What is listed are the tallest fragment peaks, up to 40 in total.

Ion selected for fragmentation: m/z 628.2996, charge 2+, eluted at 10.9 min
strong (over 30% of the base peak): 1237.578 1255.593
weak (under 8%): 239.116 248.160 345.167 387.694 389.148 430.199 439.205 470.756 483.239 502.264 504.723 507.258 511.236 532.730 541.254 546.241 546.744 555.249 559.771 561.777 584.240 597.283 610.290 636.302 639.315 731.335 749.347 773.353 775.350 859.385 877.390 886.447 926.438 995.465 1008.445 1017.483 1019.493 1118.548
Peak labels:
b2	239.116
y2	248.160
int EQM	389.148
b7-H2O^2	430.199
b7^2	439.205
b4	483.239
b8^2	504.723
y4	507.258
int MLHE	511.236
b9-H2O^2	546.241
b9-NH3^2	546.744
b9^2	555.249
y9^2	559.771
y5	636.302
b6-H2O	731.335
b6	749.347
y6	773.353
b7-H2O	859.385
b7	877.390
y7	886.447
b8	1008.445
y8	1017.483
y9	1118.548
precursor	1255.593
ID: HTMLHEQMTK, 99%
PTMs: none
Elemental formula: C52H86N16O16S2
Calculated monoisotopic mass: 1254.5849 Da
Intensity explained: 71%
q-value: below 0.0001
Organism: Brucella abortus
Observed mass: 1254.585 Da
Order not fixed by the main ion series: none

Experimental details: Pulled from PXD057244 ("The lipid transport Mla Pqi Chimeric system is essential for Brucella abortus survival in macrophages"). Sample organism: Brucella abortus. Sample conditions: material: cell lysate; extract: Strep-tag affinity pull-down of MpcA (MagStrep XT beads). Proteins were digested with trypsin. Instrument of acquisition: timsTOF Pro.